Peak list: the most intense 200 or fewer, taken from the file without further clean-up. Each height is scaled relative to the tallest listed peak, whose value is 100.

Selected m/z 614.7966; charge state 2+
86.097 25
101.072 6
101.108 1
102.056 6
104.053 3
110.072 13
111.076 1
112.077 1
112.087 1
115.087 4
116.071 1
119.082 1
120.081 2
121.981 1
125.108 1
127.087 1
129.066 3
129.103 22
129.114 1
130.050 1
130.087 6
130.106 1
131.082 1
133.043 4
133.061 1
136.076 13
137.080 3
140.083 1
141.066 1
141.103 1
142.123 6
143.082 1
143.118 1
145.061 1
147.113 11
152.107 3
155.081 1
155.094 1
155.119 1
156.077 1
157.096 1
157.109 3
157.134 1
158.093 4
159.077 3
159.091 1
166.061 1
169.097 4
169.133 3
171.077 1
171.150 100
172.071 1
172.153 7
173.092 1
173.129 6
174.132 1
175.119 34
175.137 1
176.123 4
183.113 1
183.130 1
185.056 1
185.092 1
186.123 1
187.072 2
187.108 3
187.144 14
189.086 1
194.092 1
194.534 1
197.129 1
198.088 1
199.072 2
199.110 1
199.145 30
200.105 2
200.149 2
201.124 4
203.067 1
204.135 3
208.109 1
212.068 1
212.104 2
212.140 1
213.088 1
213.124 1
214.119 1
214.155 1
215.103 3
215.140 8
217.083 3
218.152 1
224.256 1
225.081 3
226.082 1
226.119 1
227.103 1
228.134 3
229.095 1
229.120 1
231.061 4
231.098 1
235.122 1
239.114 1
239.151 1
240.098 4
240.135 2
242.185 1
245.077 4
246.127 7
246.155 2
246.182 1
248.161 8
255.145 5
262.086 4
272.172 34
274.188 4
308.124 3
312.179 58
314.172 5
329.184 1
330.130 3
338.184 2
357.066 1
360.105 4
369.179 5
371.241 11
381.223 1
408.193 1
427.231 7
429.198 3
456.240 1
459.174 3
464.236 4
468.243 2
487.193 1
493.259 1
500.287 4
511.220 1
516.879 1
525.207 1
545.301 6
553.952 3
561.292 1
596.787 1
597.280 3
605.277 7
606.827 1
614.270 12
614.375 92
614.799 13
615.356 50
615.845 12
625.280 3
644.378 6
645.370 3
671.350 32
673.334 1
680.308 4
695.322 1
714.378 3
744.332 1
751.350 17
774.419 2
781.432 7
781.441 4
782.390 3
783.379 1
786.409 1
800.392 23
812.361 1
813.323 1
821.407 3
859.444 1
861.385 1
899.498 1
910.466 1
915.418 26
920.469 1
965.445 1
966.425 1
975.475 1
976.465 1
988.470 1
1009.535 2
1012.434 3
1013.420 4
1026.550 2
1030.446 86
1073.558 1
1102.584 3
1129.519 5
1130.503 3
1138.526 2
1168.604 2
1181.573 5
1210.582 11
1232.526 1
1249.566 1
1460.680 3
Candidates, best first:
#1 VVDDEGNEVPR	firm
Elemental formula: C50H81N15O21
Explained intensity: 43%
Cleavages seen: 9 of 10
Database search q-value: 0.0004
From protein: Uncharacterized protein (SMACR_06580, A0A8S8ZPQ5)
Residues: 466-476
Neutral mass: 1227.579 Da
Peak assignments: y1+ = 175.119 | y2+ = 272.172 | y3+ = 371.241 | y4+ = 500.287 | y6+ = 671.350 | y7+ = 800.392 | y8+ = 915.418 | y9+ = 1030.446 | y10+ = 1129.519 | b2+ = 199.145 | b3+ = 314.172 | b4+ = 429.198 | y1-H2O+ = 157.109 | y1-NH3+ = 158.093 | y2-NH3+ = 255.145 | y9-H2O+ = 1012.434 | y9-NH3+ = 1013.420 | a2+ = 171.150 | prec++ = 614.799 | int EG-CO = 159.077 | int VP-CO = 169.133 | int GN = 172.071 | int EG = 187.072 | int VD-CO = 187.108 | int VP = 197.129 | int EV-CO = 201.124 | int DD-CO = 203.067 | int VD = 215.103 | int DE-CO = 217.083 | int EV = 229.120 | int DD = 231.061 | int DE = 245.077 | int VDD = 330.130 | int DDE = 360.105 | int VDDE = 459.174 | imm(E) = 102.056 | imm(R-NH3) = 112.087 | imm(R) = 129.114 | a2+ isotope = 172.153 | y1+ isotope = 176.123 | b2+ isotope = 200.149

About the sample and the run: Sample organism: Sordaria macrospora. Sample details: material: mycelium; medium: Sordaria Westergaard's medium with 50 nM biotin and 40 mg/L arginine; time: 4 days growth; treatment: biotin boost 10 µM, 30 min; extract: biotin affinity purification (Strep-Tactin). Enzyme: trypsin. MS instrument: Q Exactive HF. Peaks come from MaxQuant's processed lists, in which most multiply charged fragments are given as 1+.